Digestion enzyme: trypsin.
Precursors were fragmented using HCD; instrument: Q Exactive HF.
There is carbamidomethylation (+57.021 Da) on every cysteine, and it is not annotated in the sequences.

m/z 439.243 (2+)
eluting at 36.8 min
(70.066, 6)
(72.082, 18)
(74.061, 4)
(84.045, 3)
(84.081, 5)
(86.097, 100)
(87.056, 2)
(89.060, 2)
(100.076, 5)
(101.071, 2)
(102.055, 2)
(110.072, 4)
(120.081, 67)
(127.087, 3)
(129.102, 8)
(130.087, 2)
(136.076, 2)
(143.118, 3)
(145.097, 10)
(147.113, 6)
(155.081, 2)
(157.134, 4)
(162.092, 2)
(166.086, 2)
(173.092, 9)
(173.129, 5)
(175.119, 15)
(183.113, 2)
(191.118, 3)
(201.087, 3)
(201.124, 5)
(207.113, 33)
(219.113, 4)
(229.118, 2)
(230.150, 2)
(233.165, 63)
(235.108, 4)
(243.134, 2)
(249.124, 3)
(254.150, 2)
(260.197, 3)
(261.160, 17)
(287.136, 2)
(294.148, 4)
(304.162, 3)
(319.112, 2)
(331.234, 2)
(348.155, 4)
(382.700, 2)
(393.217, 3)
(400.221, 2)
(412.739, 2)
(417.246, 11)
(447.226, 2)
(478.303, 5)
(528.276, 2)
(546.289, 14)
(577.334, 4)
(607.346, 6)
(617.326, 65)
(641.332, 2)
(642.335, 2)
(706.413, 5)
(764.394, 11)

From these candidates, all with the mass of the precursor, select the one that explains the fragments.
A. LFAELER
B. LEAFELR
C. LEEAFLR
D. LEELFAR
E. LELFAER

A, sequence LFAELER.

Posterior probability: 99%
Peaks accounted for: immonium L/I = 86.097; immonium F = 120.081; y5 = 617.326; a2 = 233.165; b2 = 261.160; y1 = 175.119; y4 = 546.289; y6 = 764.394; y3 = 417.246; internal FAE = 348.155; internal FA = 219.113; internal AE = 201.087; internal FA-CO = 191.118; immonium E-H2O = 84.045; y2 = 304.162; y3-NH3 = 400.221; y6^2 = 382.700; y2-NH3 = 287.136; immonium E = 102.055; y4-H2O = 528.276; internal EL = 243.134
Probably mixed in: ATVEFALK, charge 2, m/z 439.75; its peaks: y1 = 147.113; b2 = 173.092; y2 = 260.197; y3 = 331.234; y4 = 478.303; y5 = 607.346; y6 = 706.413